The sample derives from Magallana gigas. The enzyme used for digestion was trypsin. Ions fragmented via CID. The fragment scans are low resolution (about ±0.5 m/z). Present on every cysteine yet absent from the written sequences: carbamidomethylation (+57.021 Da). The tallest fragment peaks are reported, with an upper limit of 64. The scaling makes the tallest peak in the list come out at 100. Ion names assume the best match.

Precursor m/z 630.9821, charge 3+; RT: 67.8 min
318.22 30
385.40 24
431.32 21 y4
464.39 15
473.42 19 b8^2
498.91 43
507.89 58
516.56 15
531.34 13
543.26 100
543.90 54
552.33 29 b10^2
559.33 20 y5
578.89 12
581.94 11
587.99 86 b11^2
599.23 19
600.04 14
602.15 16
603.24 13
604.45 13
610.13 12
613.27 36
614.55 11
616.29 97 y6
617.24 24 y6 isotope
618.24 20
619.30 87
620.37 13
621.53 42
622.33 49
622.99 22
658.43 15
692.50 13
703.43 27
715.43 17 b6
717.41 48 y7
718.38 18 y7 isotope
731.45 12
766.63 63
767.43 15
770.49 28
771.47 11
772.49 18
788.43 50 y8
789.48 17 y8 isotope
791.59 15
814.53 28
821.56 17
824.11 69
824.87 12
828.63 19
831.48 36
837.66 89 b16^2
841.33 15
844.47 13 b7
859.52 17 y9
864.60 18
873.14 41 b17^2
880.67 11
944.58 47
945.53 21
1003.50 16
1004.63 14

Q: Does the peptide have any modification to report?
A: None.

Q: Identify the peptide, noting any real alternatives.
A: HGLPYFETSAATGQNVAK
Conf.: firm, 99%

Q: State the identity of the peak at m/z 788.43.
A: The peak at m/z 788.43 belongs to y8, i.e. the last 8 residues (ATGQNVAK), charge 1+.

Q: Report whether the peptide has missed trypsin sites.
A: Zero missed sites.